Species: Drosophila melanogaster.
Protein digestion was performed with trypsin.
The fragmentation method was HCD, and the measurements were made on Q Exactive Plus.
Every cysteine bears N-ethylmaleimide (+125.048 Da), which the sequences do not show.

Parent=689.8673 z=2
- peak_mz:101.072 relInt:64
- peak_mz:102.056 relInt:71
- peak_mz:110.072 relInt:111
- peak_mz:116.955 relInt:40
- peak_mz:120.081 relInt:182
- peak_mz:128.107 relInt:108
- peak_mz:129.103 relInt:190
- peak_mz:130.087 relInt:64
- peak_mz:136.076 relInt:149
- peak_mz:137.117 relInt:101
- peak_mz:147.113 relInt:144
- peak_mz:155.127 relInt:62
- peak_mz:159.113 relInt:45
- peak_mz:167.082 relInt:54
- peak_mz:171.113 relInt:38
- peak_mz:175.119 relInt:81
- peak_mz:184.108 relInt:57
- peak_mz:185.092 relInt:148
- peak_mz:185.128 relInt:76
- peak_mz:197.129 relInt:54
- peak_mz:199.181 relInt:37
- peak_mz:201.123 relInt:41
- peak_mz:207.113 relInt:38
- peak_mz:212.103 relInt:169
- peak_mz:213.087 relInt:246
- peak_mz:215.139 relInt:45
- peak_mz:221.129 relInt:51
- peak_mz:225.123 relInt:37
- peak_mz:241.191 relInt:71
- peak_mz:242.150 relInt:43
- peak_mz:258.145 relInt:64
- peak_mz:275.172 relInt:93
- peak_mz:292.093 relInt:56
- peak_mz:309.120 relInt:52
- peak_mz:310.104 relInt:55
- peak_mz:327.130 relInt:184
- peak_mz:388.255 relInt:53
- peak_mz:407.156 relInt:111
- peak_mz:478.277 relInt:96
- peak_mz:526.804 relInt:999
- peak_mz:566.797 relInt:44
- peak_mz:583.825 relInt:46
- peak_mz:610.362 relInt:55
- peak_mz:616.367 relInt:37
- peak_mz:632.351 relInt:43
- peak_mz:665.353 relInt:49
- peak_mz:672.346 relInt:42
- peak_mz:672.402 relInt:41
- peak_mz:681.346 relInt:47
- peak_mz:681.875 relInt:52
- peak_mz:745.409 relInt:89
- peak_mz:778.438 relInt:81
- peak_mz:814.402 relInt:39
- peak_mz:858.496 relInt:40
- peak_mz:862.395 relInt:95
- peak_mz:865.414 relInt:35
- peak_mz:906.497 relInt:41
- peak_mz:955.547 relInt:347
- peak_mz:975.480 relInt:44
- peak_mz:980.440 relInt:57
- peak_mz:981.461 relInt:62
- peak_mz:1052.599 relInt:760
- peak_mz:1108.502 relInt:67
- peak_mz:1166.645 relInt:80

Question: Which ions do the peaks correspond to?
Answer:
* 147.11 = y1 +K
* 275.17 = y2 +Q
* 388.26 = y3 +I
* 616.37 = y5 +EV
* 745.41 = y6 +E
* 858.50 = y7 +I
* 955.55 = y8 +P
* 478.28 = y8²⁺
* 1052.60 = y9 +P
* 526.80 = y9²⁺
* 1166.65 = y10 +N
* 583.83 = y10²⁺
* 632.35 = y11²⁺ +P
* 213.09 = b2 +DP
* 327.13 = b3 +N
* 129.10 = y1-H2O
* 130.09 = y1-NH3
* 258.15 = y2-NH3
* 309.12 = b3-H2O
* 310.10 = b3-NH3
* 407.16 = b4-NH3
* 185.09 = a2
* 681.35 = p-NH3²⁺
* 184.11 = int(PN-CO)
* 212.10 = int(PN)
* 242.15 = int(IQ)
* 665.35 = int(PPIEEV)
* 101.07 = imm(Q)
* 102.06 = imm(E)

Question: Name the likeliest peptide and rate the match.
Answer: DPNPPIEEVIQK (confidence 0.99)

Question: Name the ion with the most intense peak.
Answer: The m/z 526.804 peak is y9²⁺, meaning the last 9 residues (PPIEEVIQK), charge 2+.

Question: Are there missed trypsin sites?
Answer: No missed sites.